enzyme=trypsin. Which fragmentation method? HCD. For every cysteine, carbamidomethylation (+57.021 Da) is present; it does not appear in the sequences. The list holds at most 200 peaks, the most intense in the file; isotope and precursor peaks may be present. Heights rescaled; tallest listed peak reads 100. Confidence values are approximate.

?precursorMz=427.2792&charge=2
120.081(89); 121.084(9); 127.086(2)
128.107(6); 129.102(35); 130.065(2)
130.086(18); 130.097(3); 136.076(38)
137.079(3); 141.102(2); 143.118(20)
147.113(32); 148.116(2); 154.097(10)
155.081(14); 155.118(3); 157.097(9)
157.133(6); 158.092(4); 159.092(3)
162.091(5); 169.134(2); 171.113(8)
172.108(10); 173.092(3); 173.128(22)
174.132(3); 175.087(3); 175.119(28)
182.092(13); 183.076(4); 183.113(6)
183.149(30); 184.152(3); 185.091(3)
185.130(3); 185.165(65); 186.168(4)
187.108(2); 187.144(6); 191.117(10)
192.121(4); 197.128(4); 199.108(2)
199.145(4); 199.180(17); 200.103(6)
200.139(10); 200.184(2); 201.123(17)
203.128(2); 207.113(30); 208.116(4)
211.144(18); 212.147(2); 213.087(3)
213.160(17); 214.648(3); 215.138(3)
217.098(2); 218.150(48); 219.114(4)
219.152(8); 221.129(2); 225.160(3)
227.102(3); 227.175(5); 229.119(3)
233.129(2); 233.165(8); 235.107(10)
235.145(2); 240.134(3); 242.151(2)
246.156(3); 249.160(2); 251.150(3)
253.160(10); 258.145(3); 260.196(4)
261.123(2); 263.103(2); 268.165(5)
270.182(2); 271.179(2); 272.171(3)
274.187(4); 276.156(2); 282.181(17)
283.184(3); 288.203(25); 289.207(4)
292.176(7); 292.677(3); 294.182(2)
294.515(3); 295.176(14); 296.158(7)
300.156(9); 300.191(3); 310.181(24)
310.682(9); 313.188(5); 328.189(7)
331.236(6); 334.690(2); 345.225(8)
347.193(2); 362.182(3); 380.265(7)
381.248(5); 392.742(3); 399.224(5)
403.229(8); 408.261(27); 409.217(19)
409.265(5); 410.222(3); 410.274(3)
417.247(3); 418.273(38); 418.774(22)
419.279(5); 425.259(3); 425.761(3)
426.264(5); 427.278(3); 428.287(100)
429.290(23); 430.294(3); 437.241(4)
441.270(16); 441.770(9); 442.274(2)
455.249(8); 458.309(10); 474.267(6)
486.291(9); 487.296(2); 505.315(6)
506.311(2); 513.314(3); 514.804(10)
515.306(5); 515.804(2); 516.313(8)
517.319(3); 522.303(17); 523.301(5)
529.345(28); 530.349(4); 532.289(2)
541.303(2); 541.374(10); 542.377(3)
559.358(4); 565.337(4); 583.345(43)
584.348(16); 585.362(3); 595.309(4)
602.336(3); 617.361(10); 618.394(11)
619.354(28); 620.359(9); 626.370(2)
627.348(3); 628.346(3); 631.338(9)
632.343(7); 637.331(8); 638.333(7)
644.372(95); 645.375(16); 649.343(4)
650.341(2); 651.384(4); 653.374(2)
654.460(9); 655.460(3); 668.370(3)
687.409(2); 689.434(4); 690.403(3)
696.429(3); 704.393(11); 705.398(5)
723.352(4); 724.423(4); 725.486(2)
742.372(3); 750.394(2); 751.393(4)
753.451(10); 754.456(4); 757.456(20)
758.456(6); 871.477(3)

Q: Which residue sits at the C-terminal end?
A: Lysine, symbol K.

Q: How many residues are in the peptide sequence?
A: Length: 8 residues.

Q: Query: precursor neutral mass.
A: Taking the proton mass 1.00728 off the m/z and then multiplying by 2 gives 852.544 Da.

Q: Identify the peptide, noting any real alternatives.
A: QALIPIAK
Confidence: almost certain, 99%

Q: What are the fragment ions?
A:
| m/z | ion |
|---|---|
| 129.10 | y1-H2O |
| 130.09 | y1-NH3 |
| 147.11 | y1 |
| 148.12 | y1 13C |
| 172.11 | a2 |
| 182.09 | b2-H2O |
| 183.08 | b2-NH3 |
| 200.10 | b2 |
| 200.14 | y2-H2O |
| 201.12 | y2-NH3 |
| 214.65 | y4 2+ |
| 218.15 | y2 |
| 219.15 | y2 13C |
| 282.18 | internal PIA |
| 283.18 | internal PIA 13C |
| 295.18 | b3-H2O |
| 296.16 | b3-NH3 |
| 313.19 | b3 |
| 331.24 | y3 |
| 408.26 | b4-H2O |
| 409.27 | b4-H2O 13C |
| 418.27 | precursor-H2O 2+ |
| 418.77 | precursor-H2O 2+ 13C |
| 419.28 | precursor-H2O 2+ 13C2 |
| 427.28 | precursor 2+ |
| 505.32 | b5-H2O |
| 541.37 | y5 |
| 542.38 | y5 13C |
| 618.39 | b6-H2O |
| 654.46 | y6 |
| 655.46 | y6 13C |
| 689.43 | b7-H2O |
| 725.49 | y7 |

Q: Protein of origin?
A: MAP7 domain-containing protein 3 (MAP7D3, Q8IWC1), residues 478 to 485.

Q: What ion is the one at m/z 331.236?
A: m/z 331.236 is y3: the last 3 residues (IAK), charge 1+.